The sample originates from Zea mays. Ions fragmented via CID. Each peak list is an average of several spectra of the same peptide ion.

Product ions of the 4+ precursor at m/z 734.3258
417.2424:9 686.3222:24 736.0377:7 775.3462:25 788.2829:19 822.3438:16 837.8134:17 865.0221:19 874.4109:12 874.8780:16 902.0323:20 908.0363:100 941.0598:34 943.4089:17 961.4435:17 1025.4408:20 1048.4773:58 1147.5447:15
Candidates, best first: {"LVEEDNWYHFDDSHVSSVNEDEIR": 0.99}
Modifications: none
Calculated monoisotopic mass: 2933.2740 Da
Share of listed intensity explained: 78%
Bonds covered: 12 of 23
Ion assignments:
  908.0363 y22+++
  1048.4773 y9
  941.0598 y23+++
  775.3462 y6
  686.3222 y12++
  865.0221 y21+++
  943.4089 y16++
  961.4435 y8
  874.8780 y15++
  1147.5447 y10
  874.4109 y7
  417.2424 y3